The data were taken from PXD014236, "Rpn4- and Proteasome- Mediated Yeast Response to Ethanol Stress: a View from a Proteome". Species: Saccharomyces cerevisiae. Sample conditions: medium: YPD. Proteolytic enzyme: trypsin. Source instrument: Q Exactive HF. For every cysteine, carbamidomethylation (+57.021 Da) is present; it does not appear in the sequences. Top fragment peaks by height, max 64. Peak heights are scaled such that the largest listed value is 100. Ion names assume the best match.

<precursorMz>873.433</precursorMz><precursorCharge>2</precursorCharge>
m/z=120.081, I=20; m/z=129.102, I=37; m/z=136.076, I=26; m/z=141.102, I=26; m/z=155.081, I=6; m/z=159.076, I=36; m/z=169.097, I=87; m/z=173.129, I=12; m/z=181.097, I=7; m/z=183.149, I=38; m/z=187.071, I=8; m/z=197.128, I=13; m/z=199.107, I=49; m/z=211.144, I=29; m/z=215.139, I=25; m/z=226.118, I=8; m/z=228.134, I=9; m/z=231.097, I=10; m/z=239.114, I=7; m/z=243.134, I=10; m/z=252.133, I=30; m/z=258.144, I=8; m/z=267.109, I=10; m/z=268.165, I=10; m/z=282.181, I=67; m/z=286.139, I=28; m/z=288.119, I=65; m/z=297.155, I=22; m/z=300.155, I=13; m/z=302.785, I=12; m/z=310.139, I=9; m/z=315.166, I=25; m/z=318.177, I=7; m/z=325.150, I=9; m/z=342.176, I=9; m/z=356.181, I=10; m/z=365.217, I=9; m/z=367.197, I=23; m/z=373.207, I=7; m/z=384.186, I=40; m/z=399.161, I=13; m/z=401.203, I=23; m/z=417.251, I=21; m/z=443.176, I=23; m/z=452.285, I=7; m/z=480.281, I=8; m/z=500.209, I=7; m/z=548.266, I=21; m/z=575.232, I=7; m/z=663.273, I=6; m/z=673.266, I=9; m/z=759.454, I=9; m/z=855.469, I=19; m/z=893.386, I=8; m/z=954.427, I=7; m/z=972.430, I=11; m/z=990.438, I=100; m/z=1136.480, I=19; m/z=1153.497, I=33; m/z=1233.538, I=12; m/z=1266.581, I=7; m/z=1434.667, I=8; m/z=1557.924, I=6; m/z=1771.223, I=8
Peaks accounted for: 129.102 -> y1-H2O, 136.076 -> immonium Y, 183.149 -> a2, 211.144 -> b2, 282.181 -> int(PAI), 288.119 -> int(TEG), 318.177 -> y3, 367.197 -> int(PTPA), 443.176 -> int(PTED), 452.285 -> a5, 480.281 -> b5, 548.266 -> y5, 673.266 -> int(PTEDTE), 893.386 -> y8, 972.430 -> y9-H2O, 990.438 -> y9, 1136.480 -> y10-NH3, 1153.497 -> y10, 1266.581 -> y11, 1434.667 -> y13
First choice: IPTPAIYPTEDTEGNK - near certain
Formula: C77H120N18O28; Calculated mass: 1744.8519 Da; Intensity explained: 43%; Bonds covered: 8 of 15; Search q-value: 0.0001; From protein: DNA replication licensing factor MCM3 (MCM3, P24279); Position in protein: 225-240; Species: Saccharomyces cerevisiae; Order not fixed by the main ion series: I1-P2, P4-A5, T9-D11, T12-E13, G14-K16